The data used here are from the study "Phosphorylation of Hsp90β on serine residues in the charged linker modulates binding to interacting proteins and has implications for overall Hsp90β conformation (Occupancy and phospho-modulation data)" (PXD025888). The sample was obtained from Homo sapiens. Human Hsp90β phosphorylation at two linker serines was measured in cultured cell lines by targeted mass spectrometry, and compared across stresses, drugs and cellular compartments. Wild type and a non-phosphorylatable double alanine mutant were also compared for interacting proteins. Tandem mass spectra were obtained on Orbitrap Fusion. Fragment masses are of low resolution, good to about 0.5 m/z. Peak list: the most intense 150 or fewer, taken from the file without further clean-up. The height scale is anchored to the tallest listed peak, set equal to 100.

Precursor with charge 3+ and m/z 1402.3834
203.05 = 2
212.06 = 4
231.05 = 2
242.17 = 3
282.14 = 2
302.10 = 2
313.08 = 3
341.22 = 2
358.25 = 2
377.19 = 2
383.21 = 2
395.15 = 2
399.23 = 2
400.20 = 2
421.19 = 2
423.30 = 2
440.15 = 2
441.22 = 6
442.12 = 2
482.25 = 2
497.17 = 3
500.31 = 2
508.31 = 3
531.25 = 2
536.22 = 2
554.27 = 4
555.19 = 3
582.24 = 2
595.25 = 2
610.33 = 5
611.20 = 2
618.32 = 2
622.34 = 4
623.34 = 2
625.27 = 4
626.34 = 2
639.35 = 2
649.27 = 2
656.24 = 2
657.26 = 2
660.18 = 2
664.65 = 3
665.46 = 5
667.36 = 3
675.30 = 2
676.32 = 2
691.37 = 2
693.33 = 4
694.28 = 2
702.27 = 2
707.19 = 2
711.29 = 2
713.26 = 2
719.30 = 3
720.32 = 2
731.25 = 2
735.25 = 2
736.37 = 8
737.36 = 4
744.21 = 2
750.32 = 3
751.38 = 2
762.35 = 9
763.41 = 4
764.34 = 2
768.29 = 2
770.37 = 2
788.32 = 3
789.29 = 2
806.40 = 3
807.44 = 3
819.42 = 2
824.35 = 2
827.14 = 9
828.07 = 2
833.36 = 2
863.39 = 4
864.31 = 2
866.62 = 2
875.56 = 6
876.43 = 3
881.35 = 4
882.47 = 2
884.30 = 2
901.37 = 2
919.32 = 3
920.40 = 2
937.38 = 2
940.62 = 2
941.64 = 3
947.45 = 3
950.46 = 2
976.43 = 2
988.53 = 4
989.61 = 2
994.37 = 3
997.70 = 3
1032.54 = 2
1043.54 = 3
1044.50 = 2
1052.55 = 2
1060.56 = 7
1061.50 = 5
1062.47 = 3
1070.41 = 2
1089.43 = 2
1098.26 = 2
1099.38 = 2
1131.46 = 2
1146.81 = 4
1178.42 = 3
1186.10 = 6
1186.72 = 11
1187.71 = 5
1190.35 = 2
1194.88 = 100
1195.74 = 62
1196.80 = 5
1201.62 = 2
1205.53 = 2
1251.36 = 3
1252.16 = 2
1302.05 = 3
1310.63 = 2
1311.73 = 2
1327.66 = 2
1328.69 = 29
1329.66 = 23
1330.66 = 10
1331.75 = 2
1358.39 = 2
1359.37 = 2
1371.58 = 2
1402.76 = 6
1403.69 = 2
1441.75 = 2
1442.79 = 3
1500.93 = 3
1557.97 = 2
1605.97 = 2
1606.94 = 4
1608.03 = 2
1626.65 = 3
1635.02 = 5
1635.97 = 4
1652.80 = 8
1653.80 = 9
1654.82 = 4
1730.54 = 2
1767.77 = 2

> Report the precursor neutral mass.
With 1.00728 as the proton mass, (m/z − 1.00728) × 3 = 4204.128 Da.

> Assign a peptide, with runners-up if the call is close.
VMATTGGMGMGPGGPGMITIPPSILNNPNIPNEIIHALQAGR(+10) - 98%

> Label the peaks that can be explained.
y(22) 2+ 1194.88; y(12) 1328.69; y(12) iso1 1329.66; y(7) 762.35; y(15) iso1 1653.80; y(15) 2+ 827.14; y(15) 1652.80; y(4) 441.22; y(5) 554.27; y(6) 625.27; y(9) 988.53; y(7) iso1 763.41; b(9) 806.40; y(28) 2+ 1500.93; b(10)-H2O 919.32; b(11) 994.37; b(9)-H2O 788.32; y(2) 242.17; b(2) 231.05; b(10) 937.38; b(3) 302.10; y(30) 2+ 1557.97; y(12)-H2O 1310.63; y(13) 1441.75; b(10)-H2O iso1 920.40; y(6) iso1 626.34; y(4) iso1 442.12; y(9) iso1 989.61; y(12)-H2O iso1 1311.73

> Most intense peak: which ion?
That peak, m/z 1194.88, is y(22) 2+: the last 22 residues (PPSILNNPNIPNEIIHALQAGR), charge 2+.

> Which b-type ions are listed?
b2, b3, b9, b10 and b11.

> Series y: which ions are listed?
y2, y4, y5, y6, y7, y9, y12, y13, y15, y22, y28 and y30.